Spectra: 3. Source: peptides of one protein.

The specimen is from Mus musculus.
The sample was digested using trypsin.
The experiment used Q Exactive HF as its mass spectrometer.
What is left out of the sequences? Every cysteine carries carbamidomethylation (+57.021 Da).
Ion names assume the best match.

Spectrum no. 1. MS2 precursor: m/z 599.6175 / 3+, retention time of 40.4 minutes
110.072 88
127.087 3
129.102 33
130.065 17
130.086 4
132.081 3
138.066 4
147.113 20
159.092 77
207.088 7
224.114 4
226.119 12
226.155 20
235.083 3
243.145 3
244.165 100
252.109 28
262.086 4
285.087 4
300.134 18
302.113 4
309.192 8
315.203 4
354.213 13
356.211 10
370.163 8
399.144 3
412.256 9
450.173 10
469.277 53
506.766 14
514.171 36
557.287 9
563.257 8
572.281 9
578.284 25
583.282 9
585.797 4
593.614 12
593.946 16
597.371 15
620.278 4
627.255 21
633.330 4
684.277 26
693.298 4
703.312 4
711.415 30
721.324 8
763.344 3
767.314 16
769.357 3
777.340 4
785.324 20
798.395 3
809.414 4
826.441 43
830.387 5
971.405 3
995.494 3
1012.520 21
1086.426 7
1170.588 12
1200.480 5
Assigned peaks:
110.072,imm H
129.102,y1-H2O
130.086,y1-NH3
147.113,y1
159.092,imm W
224.114,a2
226.119,int. GPA
226.155,y2-H2O
235.083,b2-NH3
243.145,int. NK
244.165,y2
252.109,b2
262.086,int. NM[Oxidation]
302.113,int. WD
315.203,y3
354.213,int. KGPA
356.211,y7^2
399.144,b3
412.256,y4
450.173,b4-CH4SO
469.277,y5
506.766,y9^2
514.171,b4
557.287,y10^2
563.257,b5-CH4SO
578.284,prec-CH4SO^3
585.797,y11^2
593.614,prec-H2O^3
593.946,prec-NH3^3
597.371,y6
620.278,b6-CH4SO
627.255,b5
633.330,y12-H2O^2
684.277,b6
693.298,b12^2
711.415,y7
721.324,b7-CH4SO
767.314,b7-H2O
777.340,b14^2
785.324,b7
798.395,y15-CH4SO^2
809.414,y8-NH3
826.441,y8
830.387,y15^2
971.405,b8
995.494,y9-NH3
1012.520,y9
1086.426,b9
1170.588,y11
1200.480,b10
Assignment: HNM[Oxidation]DIGTWDNKGPAPK (99%)

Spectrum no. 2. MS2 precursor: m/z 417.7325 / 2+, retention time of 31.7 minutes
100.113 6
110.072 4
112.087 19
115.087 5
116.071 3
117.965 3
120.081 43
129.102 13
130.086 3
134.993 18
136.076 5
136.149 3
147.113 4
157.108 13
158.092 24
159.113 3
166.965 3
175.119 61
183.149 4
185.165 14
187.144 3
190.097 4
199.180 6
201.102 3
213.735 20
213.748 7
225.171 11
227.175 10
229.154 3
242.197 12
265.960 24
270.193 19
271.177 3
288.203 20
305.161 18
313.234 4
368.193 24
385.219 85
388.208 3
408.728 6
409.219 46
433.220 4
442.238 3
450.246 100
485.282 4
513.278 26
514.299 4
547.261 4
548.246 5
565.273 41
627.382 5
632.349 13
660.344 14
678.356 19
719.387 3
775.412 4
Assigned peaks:
112.087,imm R-NH3
120.081,imm F
157.108,y1-H2O
158.092,y1-NH3
175.119,y1
242.197,a2
270.193,b2
305.161,y2-NH3
368.193,b3-NH3
385.219,b3
408.728,prec-H2O^2
409.219,prec-NH3^2
433.220,y4-NH3
442.238,b4
450.246,y4
485.282,a5
513.278,b5
547.261,y5-H2O
548.246,y5-NH3
565.273,y5
632.349,a6
660.344,b6
678.356,y6
Assignment: RLDGAFR (99%)

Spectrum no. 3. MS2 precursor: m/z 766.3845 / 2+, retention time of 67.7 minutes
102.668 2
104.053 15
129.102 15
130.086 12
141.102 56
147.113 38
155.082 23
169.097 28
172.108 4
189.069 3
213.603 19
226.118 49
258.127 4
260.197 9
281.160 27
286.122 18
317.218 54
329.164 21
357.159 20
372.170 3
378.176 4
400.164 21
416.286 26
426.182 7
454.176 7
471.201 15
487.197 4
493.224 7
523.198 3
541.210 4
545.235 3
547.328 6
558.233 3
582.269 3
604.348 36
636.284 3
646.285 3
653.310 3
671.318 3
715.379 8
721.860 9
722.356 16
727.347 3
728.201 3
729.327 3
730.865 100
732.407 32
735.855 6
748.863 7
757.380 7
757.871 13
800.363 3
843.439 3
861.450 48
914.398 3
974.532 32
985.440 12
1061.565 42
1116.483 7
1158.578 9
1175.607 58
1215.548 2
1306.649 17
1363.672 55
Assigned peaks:
104.053,imm M
129.102,y1-H2O
130.086,y1-NH3
141.102,a2
147.113,y1
155.082,int. PG
169.097,b2
189.069,int. GM
226.118,b3
260.197,y2
286.122,int. PGM
317.218,y3
329.164,a4
357.159,b4
400.164,int. PGMN
416.286,y4
454.176,b5-NH3
471.201,b5
487.197,int. PGMNS
541.210,b6-NH3
547.328,y5
558.233,b6
604.348,y6
653.310,b7-H2O
671.318,b7
715.379,y7-NH3
721.860,y14-H2O^2
722.356,y14-NH3^2
730.865,y14^2
732.407,y7
757.380,prec-H2O^2
757.871,prec-NH3^2
800.363,b8
843.439,y8-H2O
861.450,y8
974.532,y9
985.440,b10
1061.565,y10
1116.483,b11
1158.578,y11-NH3
1175.607,y11
1215.548,b12
1306.649,y12
1363.672,y13
Assignment: APGMNSLEQGMVGLK (99%)

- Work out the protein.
  YTH domain-containing family protein 1 (Ythdf1, P59326).

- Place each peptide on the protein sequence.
  APGMNSLEQGMVGLK (177-191), HNMDIGTWDNKGPAPK (267-282), RLDGAFR (420-426).

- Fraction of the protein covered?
  7%, that is 38 of 559 residues.